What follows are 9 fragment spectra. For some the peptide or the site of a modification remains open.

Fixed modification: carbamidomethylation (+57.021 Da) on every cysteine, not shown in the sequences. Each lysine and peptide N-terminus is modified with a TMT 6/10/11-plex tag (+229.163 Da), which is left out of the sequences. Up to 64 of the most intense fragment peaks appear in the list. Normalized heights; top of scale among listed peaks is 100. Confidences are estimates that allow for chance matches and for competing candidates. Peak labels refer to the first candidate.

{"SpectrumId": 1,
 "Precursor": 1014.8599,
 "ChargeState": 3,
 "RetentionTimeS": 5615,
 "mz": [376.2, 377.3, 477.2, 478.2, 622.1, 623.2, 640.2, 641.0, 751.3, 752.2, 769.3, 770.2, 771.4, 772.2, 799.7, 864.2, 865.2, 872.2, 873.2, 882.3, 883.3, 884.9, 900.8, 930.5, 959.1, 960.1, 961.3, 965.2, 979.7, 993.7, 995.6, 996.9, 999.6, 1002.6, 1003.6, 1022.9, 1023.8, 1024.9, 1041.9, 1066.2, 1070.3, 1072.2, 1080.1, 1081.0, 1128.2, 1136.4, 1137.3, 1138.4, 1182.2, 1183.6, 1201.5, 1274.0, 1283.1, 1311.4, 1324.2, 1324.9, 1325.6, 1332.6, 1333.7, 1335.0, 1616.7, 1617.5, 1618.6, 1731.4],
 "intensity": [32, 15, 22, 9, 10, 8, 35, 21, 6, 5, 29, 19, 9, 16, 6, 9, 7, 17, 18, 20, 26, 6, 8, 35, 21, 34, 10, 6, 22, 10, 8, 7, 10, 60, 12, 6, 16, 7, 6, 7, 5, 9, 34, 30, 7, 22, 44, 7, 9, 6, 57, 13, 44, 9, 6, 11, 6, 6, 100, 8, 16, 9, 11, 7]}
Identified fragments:
y1	376.2
y2	477.2
y2 iso1	478.2
y3-18	622.1
y3	640.2
y4-18	751.3
y4	769.3
b4	772.2
b12-18^2	799.7
b5	873.2
y5	882.3
y13^2	884.9
b14^2	930.5
b15^2	959.1
y6	995.6
b16^2	1023.8
b17^2	1080.1
b18^2	1136.4
b19^2	1201.5
b20^2	1283.1
b21-18^2	1324.2
b12	1616.7
b12 iso1	1617.5
Peptide: QWN(deam)LTSPSEETLNEGEILEYTK picked at isotope +2
Estimated probability: 45%
Next best: Q(deam)WNLTSPSEETLNEGEILEYTK picked at isotope +2 [20%]; QWNLTSPSEETLNEGEILEYTK picked at isotope +3 [15%]; QWNLTSPSEETLN(deam)EGEILEYTK picked at isotope +2 [10%]
The extra dalton could be deamidation or an isotope peak.

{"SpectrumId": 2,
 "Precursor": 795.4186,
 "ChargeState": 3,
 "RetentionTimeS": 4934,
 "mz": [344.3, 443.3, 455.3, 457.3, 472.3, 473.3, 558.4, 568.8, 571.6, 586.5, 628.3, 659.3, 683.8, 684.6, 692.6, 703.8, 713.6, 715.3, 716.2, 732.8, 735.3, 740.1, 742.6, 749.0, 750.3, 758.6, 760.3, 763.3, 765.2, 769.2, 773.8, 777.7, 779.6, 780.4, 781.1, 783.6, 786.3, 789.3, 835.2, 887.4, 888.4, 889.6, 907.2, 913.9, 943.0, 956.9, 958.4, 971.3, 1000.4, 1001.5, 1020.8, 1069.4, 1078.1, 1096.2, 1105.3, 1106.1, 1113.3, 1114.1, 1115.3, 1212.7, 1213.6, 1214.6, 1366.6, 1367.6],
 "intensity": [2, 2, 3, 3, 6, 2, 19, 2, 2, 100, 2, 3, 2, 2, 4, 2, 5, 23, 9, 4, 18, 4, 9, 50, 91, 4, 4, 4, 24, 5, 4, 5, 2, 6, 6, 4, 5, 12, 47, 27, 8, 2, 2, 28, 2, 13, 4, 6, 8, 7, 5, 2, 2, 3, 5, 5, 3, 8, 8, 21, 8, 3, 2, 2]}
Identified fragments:
b1	344.3
b2	443.3
y4-17	455.3
y4	472.3
y4 iso1	473.3
y11^2	586.5
y6	628.3
b4	659.3
b11^2	713.6
y7	715.3
y7 iso1	716.2
y14^2	749.0
p-18^3	789.3
b13^2	835.2
b6	887.4
b6 iso1	888.4
b15^2	907.2
y17^2	913.9
b16^2	956.9
y9	958.4
b7	1000.4
b19^2	1105.3
b9	1212.7
b9 iso1	1213.6
Peptide: NVDTVEIPDGRQDSGVPSLR picked at isotope +1
Estimated probability: 99%
Explained intensity: 57%

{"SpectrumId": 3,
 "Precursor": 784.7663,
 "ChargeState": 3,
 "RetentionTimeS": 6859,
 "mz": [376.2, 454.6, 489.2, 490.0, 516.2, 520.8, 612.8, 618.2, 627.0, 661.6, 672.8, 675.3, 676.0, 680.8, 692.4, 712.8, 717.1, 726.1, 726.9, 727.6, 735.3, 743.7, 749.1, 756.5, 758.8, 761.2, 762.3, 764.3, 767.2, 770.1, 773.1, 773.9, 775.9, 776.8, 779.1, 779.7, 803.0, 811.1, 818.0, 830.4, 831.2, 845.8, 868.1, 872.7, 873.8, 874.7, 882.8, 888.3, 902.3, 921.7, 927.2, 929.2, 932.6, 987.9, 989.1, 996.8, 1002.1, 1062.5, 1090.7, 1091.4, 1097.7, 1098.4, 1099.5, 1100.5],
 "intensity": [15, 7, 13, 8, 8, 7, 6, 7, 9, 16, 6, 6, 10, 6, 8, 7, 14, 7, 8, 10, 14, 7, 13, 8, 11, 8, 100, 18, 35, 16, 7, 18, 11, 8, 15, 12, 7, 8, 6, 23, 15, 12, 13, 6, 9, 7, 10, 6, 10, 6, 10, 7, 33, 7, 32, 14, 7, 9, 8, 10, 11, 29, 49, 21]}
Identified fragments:
y1	376.2
b2 or y2	489.2
y3	618.2
y10^2	661.6
y11^2	726.1
b12^2	762.3
y5	830.4
y5 iso1	831.2
b14^2	868.1
y14-18^2	873.8
y14^2	882.8
b6	902.3
y15^2 or b15^2	932.6
b16^2	989.1
Peptide: MQVNAEEVVVGDLVEIK + a sodium ion in place of a proton (+21.982 Da) (site open)
Estimated probability: 90%

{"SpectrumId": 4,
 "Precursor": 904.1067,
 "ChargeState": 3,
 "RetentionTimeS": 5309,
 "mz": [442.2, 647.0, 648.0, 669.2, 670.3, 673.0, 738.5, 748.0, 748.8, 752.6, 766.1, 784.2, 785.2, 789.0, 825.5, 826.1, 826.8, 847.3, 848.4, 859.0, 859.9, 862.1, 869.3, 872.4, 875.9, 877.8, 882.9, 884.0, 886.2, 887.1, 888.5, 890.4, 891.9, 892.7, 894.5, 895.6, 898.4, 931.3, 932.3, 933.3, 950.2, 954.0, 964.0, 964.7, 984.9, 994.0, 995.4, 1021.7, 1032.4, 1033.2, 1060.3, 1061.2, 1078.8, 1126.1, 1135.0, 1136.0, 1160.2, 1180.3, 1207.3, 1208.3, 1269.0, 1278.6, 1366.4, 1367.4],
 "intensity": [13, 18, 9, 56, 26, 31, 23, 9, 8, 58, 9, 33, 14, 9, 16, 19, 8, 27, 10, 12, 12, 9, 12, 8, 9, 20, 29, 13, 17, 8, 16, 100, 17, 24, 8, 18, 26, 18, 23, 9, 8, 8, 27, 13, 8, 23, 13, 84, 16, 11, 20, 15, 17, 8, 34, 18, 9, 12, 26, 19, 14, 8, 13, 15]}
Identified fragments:
y4	442.2
b5	647.0
b5 iso1	648.0
y6	669.2
y6 iso1	670.3
y11^2	673.0
b6	748.0
b12^2	752.6
y13^2 or y7-18	766.1
y7	784.2
y7 iso1	785.2
b13^2	826.1
b7	847.3
b7 iso1	848.4
y14^2	859.0
b14^2	890.4
y8	931.3
y15^2	932.3
b15^2	964.0
b16^2	1021.7
y17^2	1032.4
y9	1060.3
y9 iso1	1061.2
b17^2	1078.8
b18^2	1135.0
b9	1180.3
y10	1207.3
y10 iso1	1208.3
b11	1366.4
Peptide: SASGDTVFWGEHFEFN(deam)NLPAVR
Estimated probability: 90%
Next best: SASGDTVFWGEHFEFNN(deam)LPAVR [10%]
Localization is not certain.
Explained intensity: 62%

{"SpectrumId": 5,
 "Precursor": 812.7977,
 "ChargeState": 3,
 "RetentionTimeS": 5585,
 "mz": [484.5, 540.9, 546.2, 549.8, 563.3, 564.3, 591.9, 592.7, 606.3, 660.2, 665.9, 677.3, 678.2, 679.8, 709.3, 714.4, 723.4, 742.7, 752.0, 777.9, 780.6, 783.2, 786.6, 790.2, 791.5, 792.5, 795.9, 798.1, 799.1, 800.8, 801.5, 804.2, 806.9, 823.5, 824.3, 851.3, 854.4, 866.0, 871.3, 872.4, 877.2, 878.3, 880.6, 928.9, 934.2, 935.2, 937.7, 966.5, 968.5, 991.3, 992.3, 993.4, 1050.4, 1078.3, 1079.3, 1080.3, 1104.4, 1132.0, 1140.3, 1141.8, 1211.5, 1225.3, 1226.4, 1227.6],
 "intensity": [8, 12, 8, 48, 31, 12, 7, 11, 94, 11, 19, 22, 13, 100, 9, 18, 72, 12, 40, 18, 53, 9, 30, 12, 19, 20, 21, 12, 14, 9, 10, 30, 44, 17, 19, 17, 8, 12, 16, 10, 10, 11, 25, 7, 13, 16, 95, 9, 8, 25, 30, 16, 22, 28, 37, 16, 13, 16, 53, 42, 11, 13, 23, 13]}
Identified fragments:
y4-17	546.2
b7^2	549.8
y4	563.3
y4 iso1	564.3
b8^2	606.3
y5-17	660.2
y5	677.3
b9^2	679.8
b10^2	723.4
b11^2	752.0
b12^2	780.6
y6	790.2
p-18^3	806.9
b5-18	854.4
y7	877.2
b14^2	880.6
y8	934.2
b15^2	937.7
b6-17	968.5
y9	991.3
b17^2	1050.4
y10	1078.3
b8	1211.5
y11	1225.3
Peptide: FQ(deam)RPLLLLFSGGSINPQYR
Estimated probability: 90%
Explained intensity: 54%

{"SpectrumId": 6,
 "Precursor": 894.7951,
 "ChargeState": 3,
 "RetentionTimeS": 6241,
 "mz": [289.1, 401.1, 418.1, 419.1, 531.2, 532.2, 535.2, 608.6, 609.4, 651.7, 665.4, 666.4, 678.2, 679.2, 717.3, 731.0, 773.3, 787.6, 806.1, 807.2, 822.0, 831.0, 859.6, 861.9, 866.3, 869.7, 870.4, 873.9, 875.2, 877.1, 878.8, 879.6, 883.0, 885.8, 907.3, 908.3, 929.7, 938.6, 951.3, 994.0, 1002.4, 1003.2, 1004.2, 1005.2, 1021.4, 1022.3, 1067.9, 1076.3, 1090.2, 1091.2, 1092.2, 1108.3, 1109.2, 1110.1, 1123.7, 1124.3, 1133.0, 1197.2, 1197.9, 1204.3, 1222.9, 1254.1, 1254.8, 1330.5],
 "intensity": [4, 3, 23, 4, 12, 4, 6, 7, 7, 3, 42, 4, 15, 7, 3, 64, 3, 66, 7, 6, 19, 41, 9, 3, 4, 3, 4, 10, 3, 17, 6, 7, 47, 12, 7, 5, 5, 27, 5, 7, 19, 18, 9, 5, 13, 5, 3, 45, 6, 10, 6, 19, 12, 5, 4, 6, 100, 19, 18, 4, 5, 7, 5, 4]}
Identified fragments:
y2	289.1
y3-17	401.1
y3	418.1
y3 iso1	419.1
y4	531.2
y4 iso1	532.2
b7^2	535.2
b9^2	665.4
y5	678.2
y5 iso1	679.2
b10^2	731.0
b11^2	787.6
b12-18^2	822.0
b12^2	831.0
y7	907.3
y7 iso1	908.3
b14^2	938.6
b15^2	1002.4
y8	1021.4
y8 iso1	1022.3
b16^2	1076.3
y9	1108.3
y9 iso1	1109.2
b17^2	1133.0
b18^2	1197.2
b19^2	1254.1
Peptide: LHNVFNDFLMLSNTQFIENR picked at isotope +1
Estimated probability: 99%
Explained intensity: 67%

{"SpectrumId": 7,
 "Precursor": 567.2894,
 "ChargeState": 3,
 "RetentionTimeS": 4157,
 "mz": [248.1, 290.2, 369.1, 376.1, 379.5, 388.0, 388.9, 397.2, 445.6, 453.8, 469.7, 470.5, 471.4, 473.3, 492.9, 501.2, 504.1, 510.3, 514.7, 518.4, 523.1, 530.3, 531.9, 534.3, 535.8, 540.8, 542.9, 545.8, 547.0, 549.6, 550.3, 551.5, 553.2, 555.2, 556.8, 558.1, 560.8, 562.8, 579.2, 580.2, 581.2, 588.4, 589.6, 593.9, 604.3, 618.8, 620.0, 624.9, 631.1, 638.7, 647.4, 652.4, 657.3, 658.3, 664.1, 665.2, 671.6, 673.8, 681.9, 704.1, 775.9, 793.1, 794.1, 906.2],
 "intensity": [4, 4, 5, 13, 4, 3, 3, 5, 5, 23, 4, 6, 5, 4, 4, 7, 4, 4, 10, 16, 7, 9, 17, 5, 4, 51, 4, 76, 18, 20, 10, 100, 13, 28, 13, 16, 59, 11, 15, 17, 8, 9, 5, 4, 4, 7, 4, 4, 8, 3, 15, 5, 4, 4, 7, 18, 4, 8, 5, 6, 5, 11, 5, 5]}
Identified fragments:
y9^2	453.8
y10^2	510.3
b7^2	518.4
y6	550.3
p-18^3	560.8
b10^2	647.4
y7	664.1
y8 or b5	793.1
Peptide: YAESILENGSSSGR picked at isotope +1
Estimated probability: 55%
Next best: something else [45%]

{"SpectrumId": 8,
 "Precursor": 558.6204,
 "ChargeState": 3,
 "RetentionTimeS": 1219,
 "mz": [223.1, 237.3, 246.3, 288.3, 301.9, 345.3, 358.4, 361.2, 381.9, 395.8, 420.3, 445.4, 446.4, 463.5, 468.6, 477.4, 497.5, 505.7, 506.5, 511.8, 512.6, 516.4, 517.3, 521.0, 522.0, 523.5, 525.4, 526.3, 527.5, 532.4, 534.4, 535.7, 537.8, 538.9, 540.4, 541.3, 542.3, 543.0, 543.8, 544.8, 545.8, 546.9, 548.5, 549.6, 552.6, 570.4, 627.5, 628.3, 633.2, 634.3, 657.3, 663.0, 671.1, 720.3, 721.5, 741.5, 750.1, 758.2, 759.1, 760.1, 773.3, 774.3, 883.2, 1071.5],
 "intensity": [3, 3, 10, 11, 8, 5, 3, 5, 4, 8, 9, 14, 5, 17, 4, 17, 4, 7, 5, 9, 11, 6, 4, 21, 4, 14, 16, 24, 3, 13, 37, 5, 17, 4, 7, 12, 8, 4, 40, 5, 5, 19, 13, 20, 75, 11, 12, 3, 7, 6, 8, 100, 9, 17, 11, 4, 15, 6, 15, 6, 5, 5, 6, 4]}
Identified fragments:
b2^2	237.3
b4^2	345.3
b5^2	395.8
y4	420.3
a2	445.4
b6^2	477.4
b7-18^2	511.8
b7^2	521.0
y5	534.4
p-18^3	552.6
b8^2	570.4
b9^2	627.5
y6	633.2
b10^2	671.1
y7	720.3
b12^2	750.1
y10	1071.5
Peptide: RSESTYSVNSTGR picked at isotope +1
Estimated probability: 99%
Explained intensity: 35%

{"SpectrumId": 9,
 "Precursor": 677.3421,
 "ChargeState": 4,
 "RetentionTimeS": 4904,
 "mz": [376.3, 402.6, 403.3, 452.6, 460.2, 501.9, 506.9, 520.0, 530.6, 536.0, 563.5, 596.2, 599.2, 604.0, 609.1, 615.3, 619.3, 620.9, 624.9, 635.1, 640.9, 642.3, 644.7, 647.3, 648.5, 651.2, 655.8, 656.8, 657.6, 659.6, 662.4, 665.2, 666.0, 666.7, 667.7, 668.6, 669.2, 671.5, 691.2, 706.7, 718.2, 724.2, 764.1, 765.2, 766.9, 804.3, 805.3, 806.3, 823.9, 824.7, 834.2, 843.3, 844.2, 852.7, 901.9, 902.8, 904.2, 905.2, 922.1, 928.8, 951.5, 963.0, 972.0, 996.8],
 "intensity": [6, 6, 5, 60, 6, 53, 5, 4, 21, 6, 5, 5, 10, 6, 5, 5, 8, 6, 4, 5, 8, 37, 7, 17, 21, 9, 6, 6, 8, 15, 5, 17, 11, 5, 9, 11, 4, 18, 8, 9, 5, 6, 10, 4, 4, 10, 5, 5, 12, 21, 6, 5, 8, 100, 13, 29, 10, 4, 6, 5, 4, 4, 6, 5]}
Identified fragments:
b7^2	501.9
y5	665.2
b4	691.2
y6	764.1
y6 iso1	765.2
b5	804.3
b5 iso1	805.3
y15^2	823.9
y16^2	852.7
y17^2	901.9
y18^2	951.5
Peptide: CSTLLVVGDNSPAVEAVVECNSR picked at isotope +1
Estimated probability: 90%
Explained intensity: 32%

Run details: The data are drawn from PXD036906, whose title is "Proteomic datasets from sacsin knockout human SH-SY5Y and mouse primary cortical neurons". Sample organism: Mus musculus. The peptides come from proteins digested with trypsin. Fragmentation technique: CID. Fragment tolerance: 0.5 m/z.